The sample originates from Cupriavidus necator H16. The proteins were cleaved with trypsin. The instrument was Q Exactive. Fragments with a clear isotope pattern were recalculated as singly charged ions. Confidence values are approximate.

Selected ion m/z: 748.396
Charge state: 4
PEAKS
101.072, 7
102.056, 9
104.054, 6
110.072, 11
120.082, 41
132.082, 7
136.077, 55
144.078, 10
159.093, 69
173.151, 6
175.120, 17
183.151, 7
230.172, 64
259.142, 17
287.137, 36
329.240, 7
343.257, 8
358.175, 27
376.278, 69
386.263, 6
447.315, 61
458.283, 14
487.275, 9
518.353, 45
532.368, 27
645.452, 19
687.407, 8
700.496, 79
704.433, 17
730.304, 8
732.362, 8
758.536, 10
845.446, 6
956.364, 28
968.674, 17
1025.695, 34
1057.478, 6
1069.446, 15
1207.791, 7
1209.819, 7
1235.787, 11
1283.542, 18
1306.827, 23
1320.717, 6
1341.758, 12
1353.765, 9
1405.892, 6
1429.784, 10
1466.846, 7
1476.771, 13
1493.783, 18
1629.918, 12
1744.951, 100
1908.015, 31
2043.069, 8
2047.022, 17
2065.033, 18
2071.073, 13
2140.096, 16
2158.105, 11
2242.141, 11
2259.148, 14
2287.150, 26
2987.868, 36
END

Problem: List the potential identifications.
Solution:
1) (+229.16)-LDVYSQQTRPLVDYYSEWAAK(+229.16) | 0.99

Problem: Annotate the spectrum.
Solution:
101.072: imm(Q)
102.056: imm(E)
136.077: imm(Y)
159.093: imm(W)
230.172: whole tag
343.257: b1
358.175: int(QQT)
376.278: y1
447.315: y2
458.283: b2
518.353: y3
687.407: y4-17
704.433: y4
1320.717: b9
1629.918: b12
1744.951: b13
1908.015: b14
2071.073: b15
2140.096: b16-18
2158.105: b16
2259.148: a17
2287.150: b17

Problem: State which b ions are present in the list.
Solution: b1, b2, b9, b12, b13, b14, b15, b16 and b17.

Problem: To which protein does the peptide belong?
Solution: Adenylate kinase (adk, Q0KE20), residues 168 to 188.